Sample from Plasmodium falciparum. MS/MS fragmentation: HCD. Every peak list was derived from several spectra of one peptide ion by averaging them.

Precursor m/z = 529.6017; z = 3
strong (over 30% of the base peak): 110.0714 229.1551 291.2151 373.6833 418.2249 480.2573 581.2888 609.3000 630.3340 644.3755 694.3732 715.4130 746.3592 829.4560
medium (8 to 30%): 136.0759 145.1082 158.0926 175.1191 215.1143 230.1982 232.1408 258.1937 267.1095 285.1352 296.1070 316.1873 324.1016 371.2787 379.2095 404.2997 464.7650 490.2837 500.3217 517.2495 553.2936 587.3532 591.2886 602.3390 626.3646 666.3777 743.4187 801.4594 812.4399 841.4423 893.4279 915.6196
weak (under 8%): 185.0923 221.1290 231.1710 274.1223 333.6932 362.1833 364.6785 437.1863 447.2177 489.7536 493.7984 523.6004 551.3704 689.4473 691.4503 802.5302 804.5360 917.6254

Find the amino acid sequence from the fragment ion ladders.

Precursor at m/z 529.6017 and 3+, hence neutral mass 1585.783 Da.

y ladder as read from the C-terminus, with water plus a proton (19.018) as the base:
y1 175.1191: +156.1013 = R
y2 232.1408: +57.0217 = G
y3 379.2095: +147.0687 = F
y4 480.2573: +101.0478 = T
y5 609.3000: +129.0427 = E
y6 746.3592: +137.0592 = H
y7 893.4279: +147.0687 = F
Last y ion to MH+: 693.36 = an open gap

We read the b series from the N-terminus, starting from a proton (1.007):
b1 258.1937: +257.1864 = L/I with the terminal +144.10
b ion 418.2249: +160.0312 = tentatively C + G, order unknown
b ion 581.2888: +163.0639 = Y
b ion 694.3732: +113.0844 = L/I
b ion 841.4423: +147.0691 = F

The steps fix (+144.10)-L<gap 160.0312>YLFHETFGR, where a mass stands for residues that they leave open. Read L as L or I.

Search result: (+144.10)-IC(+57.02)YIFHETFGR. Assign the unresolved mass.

160.0312 = C(+57.02) (calculated 160.031)
Whole peptide: calculated 1585.783 Da, measured 1585.783.

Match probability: 99%
Peak labels:
Imm-H	110.0714
Imm-Y	136.0759
whole tag	145.1082
y1-NH3	158.0926
y1	175.1191
y2-NH3	215.1143
a1	230.1982
y2	232.1408
b1	258.1937
internal HE	267.1095
internal FH	285.1352
internal C(+57.02)Y-CO	296.1070
internal C(+57.02)Y	324.1016
y3-NH3	362.1833
y6-H2O^2+	364.6785
y6^2+	373.6833
y3	379.2095
b2	418.2249
internal C(+57.02)YI	437.1863
y7^2+	447.2177
y4	480.2573
b6^2+	489.7536
parent-H2O^3+	523.6004
a3	553.2936
b3	581.2888
y5-H2O	591.2886
y5	609.3000
a4	666.3777
b4	694.3732
y6	746.3592
b5	841.4423
y7	893.4279